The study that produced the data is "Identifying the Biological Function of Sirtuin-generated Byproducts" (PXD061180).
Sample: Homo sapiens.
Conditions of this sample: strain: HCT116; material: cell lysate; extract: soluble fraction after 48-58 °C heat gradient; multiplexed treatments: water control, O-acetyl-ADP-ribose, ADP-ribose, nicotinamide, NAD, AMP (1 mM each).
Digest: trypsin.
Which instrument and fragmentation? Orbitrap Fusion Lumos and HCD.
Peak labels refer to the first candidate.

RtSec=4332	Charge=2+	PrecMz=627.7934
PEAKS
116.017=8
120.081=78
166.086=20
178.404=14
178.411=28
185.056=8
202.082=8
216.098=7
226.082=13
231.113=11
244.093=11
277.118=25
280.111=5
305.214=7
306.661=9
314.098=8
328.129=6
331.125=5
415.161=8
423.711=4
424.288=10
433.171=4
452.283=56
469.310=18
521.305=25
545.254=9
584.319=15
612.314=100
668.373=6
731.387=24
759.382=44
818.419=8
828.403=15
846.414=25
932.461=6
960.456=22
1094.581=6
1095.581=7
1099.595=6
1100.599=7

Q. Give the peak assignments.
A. 166.09 y1 +F; 452.28 b1 +(tmtpro)-F; 612.31 b2 +C(cam); 759.38 b3 +F; 846.41 b4 +S; 960.46 b5 +N; 277.12 y2-H2O; 828.40 b4-H2O; 424.29 a1; 584.32 a2; 731.39 a3; 818.42 a4; 932.46 a5; 202.08 int. SN; 216.10 int. NE-CO; 226.08 int. NE-H2O; 244.09 int. NE; 331.13 int. SNE; 120.08 immonium F; 305.21 cleaved tag

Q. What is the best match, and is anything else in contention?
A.
- (tmtpro)-FC(cam)FSNEF (confidence 99%)

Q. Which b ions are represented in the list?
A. b1, b2, b3, b4 and b5.

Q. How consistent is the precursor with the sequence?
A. Calc. m/z 627.7929, error +0.9 ppm.